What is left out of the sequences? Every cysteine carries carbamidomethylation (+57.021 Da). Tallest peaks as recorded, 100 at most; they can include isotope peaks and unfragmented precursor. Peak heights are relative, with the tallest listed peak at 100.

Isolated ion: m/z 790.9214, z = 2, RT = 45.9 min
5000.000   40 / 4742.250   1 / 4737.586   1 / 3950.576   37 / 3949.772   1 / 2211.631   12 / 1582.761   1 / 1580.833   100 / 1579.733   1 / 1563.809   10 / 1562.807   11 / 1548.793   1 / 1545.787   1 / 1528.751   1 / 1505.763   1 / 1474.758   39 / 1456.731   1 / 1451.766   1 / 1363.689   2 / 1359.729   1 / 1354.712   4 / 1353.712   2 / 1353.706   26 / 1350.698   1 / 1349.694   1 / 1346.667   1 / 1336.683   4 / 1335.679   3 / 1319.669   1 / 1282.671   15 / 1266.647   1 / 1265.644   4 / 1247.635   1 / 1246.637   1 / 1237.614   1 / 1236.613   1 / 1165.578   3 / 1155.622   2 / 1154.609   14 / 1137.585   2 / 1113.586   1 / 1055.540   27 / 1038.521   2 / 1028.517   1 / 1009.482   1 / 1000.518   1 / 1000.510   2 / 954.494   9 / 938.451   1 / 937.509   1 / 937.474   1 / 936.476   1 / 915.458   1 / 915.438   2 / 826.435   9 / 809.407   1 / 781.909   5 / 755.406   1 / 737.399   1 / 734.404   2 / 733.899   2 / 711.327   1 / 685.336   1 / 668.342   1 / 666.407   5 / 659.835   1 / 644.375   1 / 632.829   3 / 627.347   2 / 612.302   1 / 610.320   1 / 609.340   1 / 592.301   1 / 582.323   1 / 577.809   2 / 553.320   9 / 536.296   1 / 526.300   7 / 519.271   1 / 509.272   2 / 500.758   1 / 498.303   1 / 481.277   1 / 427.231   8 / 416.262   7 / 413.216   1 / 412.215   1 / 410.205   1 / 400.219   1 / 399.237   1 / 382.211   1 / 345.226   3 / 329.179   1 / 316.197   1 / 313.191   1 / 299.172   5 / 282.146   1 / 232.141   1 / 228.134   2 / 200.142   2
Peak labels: {"232.14": "y2", "345.23": "y3", "416.26": "y4", "553.32": "y5", "666.41": "y6", "826.44": "y7", "954.49": "y8", "1055.54": "y9", "1154.61": "y10", "577.81": "y10^2", "1282.67": "y11", "1353.71": "y12", "733.90": "y13^2", "228.13": "b2", "299.17": "b3", "427.23": "b4", "526.30": "b5", "627.35": "b6", "755.41": "b7", "915.44": "b8", "1028.52": "b9", "1165.58": "b10", "1236.61": "b11", "1349.69": "b12", "399.24": "y4-NH3", "536.30": "y5-NH3", "809.41": "y7-NH3", "937.47": "y8-NH3", "1038.52": "y9-NH3", "519.27": "y9-H2O^2", "1137.59": "y10-NH3", "1265.64": "y11-NH3", "632.83": "y11-H2O^2", "1336.68": "y12-NH3", "282.15": "b3-NH3", "410.21": "b4-NH3", "509.27": "b5-NH3", "609.34": "b6-H2O", "610.32": "b6-NH3", "737.40": "b7-H2O", "200.14": "a2", "498.30": "a5", "1000.52": "a9", "781.91": "parent-H2O^2", "1580.83": "parent", "329.18": "internal QVT", "400.22": "internal AQVT", "734.40": "y13^2 13C", "1155.62": "y10 13C", "1237.61": "b11 13C", "1266.65": "y11-NH3 13C", "1354.71": "y12 13C"}
Match: NIAQVTQCIHALGR 0.99
Chemical formula: C66H113N23O20S
Explained intensity: 62%
Bond coverage: 12 of 13
Precursor neutral mass: 1579.828 Da
Order taken from the database: G13-R14

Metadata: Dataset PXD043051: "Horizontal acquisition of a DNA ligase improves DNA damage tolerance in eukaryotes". The origin of the sample is Adineta vaga. Experimental condition: material: whole animal soluble protein extract. Digestion of the proteins employed trypsin. The instrument used was timsTOF Pro.